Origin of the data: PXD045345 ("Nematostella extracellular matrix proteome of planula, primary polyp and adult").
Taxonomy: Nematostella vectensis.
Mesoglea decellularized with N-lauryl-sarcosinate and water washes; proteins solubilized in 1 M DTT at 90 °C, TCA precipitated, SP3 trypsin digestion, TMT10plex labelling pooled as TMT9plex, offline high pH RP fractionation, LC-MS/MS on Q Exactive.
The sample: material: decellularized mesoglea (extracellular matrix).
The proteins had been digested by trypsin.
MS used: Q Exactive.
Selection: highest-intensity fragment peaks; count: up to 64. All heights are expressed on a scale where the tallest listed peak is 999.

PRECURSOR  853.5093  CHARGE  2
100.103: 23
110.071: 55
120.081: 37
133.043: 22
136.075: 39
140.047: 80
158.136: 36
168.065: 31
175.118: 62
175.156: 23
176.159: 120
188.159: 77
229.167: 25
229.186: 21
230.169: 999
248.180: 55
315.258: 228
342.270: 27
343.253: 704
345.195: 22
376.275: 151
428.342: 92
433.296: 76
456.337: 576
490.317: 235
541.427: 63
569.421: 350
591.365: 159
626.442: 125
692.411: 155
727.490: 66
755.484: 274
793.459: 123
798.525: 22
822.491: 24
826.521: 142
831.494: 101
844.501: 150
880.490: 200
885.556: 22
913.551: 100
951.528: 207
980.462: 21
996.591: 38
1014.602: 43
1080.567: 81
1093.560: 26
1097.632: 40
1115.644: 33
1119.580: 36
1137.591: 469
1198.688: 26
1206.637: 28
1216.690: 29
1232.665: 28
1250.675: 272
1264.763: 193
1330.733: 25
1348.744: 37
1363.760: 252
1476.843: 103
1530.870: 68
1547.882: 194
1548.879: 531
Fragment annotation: 230.169 (intact tag) | 315.258 (a1+) | 343.253 (b1+) | 376.275 (y1+) | 428.342 (a2+) | 433.296 (y2+) | 456.337 (b2+) | 490.317 (y3+) | 541.427 (a3+) | 569.421 (b3+) | 591.365 (y4+) | 626.442 (b4+) | 692.411 (y5+) | 727.490 (a5+) | 755.484 (b5+) | 793.459 (y6+) | 798.525 (a6+) | 826.521 (b6+) | 844.501 (precursor-H2O++) | 880.490 (y7+) | 885.556 (a7+) | 913.551 (b7+) | 951.528 (y8+) | 996.591 (b8-H2O+) | 1014.602 (b8+) | 1080.567 (y9+) | 1097.632 (b9-H2O+) | 1115.644 (b9+) | 1119.580 (y10-H2O+) | 1137.591 (y10+) | 1198.688 (b10-H2O+) | 1216.690 (b10+) | 1232.665 (y11-H2O+) | 1250.675 (y11+) | 1330.733 (b12+) | 1363.760 (y12+)
Matches:
- (+229.16)-LLLGEASTTTGGK(+229.16)	99%
Elemental formula: C69[13C]8H134N16[15N]2O24
Error: +0.8 ppm
Matched intensity: 76%
Cleavages seen: 12 of 12
Protein match: Transcription factor pVS53a (A8CSR8)
Species: Nematostella vectensis
Residues the ladder does not order: none